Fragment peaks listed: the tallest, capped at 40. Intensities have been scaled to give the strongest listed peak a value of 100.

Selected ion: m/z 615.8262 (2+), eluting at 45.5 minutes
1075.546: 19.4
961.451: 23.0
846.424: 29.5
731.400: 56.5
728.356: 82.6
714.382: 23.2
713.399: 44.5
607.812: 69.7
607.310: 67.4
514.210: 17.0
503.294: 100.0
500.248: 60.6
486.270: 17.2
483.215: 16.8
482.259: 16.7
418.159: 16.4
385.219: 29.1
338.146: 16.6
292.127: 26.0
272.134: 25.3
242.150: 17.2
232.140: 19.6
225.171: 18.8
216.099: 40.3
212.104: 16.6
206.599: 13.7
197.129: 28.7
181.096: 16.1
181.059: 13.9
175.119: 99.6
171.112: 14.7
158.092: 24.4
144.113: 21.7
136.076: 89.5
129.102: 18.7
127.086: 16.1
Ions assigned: 175.119 y1 +R, 503.294 y4 +LTN, 731.400 y6 +LD, 846.424 y7 +D, 961.451 y8 +D, 385.219 b3 +RLD, 500.248 b4 +D, 728.356 b6 +LD, 158.092 y1-NH3, 272.134 y2-NH3, 486.270 y4-NH3, 713.399 y6-H2O, 714.382 y6-NH3, 483.215 b4-NH3, 607.310 prec-NH3++, 216.099 internal-TN, 607.812 prec-NH3++ isotope
Best match: RLDDLDLTNR (confident)
Mods: none | Monoisotopic mass: 1229.6364 Da | Precursor mass error: +1.2 ppm | Backbone bonds with an ion: 5 of 9 | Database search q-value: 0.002 | Protein match: Uncharacterized protein (PTSG_00669, F2TX52) | Measured neutral mass: 1229.638 Da

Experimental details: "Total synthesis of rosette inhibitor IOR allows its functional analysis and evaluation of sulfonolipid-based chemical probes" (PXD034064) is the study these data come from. Protease used: trypsin.